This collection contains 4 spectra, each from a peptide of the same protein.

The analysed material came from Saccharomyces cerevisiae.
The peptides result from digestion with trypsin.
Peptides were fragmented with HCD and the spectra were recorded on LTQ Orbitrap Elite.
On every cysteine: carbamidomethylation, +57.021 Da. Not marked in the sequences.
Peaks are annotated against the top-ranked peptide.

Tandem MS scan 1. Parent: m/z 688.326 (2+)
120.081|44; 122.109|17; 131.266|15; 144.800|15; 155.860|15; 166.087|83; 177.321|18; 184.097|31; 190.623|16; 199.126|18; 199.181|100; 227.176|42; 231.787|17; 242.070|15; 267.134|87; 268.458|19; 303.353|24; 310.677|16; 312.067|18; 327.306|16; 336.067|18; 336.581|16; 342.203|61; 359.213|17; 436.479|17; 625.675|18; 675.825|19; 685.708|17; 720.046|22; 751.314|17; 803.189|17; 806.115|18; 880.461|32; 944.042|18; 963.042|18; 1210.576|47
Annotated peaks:
166.087 → y1
267.134 → y2
227.176 → b2
342.203 → b3
880.461 → b6
1210.576 → b9
199.181 → a2
120.081 → imm. F
Assignment: LLDYFK(succ)NDTF, 90%

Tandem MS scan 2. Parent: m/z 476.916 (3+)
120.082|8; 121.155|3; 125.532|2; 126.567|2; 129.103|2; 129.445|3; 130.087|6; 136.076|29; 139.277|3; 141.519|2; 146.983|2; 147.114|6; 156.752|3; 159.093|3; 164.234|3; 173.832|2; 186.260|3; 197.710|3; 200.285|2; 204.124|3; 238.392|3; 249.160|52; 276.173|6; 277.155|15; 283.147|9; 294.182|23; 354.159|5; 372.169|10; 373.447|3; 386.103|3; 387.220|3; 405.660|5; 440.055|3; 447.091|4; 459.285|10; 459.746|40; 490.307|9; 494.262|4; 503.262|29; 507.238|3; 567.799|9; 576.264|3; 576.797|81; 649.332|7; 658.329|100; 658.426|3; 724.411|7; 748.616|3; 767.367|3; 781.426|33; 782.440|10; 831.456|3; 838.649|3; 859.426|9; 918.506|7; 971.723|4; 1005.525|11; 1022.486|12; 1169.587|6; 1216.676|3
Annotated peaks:
147.114 → y1
294.182 → y2
490.307 → y4
724.411 → y6
781.426 → y7
459.746 → y8(2+)
1005.525 → y9
503.262 → y9(2+)
576.797 → y10(2+)
658.329 → y11(2+)
277.155 → b2
129.103 → y1-18
130.087 → y1-17
276.173 → y2-18
494.262 → y9-18(2+)
249.160 → a2
354.159 → FSH-18 internal
372.169 → FSH internal
120.082 → imm. F
136.076 → imm. Y
Assignment: LYFSHGFSPVFK, 99%

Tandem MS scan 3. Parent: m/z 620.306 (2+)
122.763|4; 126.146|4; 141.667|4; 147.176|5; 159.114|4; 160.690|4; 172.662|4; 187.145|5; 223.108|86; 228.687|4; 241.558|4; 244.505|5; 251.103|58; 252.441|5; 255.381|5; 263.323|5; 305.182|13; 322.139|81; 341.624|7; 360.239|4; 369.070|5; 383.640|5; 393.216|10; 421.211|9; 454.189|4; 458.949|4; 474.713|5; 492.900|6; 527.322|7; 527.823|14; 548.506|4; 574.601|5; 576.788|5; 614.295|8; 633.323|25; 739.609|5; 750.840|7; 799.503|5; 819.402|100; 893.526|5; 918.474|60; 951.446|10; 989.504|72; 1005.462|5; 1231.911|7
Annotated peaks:
305.182 → y3
633.323 → y6
819.402 → y7
918.474 → y8
989.504 → y9
576.788 → y10(2+)
251.103 → b2
322.139 → b3
421.211 → b4
223.108 → a2
393.216 → a4
Assignment: SYAVWNDVTGK, 99%

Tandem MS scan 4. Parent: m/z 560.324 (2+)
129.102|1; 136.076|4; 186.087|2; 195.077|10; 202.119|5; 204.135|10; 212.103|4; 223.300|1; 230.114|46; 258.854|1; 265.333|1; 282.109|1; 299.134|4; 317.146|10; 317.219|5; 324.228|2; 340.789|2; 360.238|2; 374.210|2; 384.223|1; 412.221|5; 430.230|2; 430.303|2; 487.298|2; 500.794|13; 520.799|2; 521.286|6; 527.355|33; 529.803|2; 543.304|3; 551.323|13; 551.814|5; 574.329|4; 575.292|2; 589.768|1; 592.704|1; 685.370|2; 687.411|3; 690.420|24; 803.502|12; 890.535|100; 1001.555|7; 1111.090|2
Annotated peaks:
204.135 → y2
317.219 → y3
430.303 → y4
527.355 → y5
690.420 → y6
803.502 → y7
890.535 → y8
230.114 → b2
317.146 → b3
430.230 → b4
129.102 → y1-18
500.794 → y9-18(2+)
212.103 → b2-18
299.134 → b3-18
412.221 → b4-18
202.119 → a2
551.323 → precursor-18(2+)
551.814 → precursor-17(2+)
324.228 → PLI internal
374.210 → LYP internal
136.076 → imm. Y
Assignment: TQSLYPLIGK, 99%

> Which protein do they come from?
Ketol-acid reductoisomerase, mitochondrial (ILV5, P06168).

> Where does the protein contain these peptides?
LLDYFKNDTF (71-80), LYFSHGFSPVFK (167-178), SYAVWNDVTGK (216-226), TQSLYPLIGK (297-306).

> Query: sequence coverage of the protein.
Coverage: 43 of 395 residues, 11%.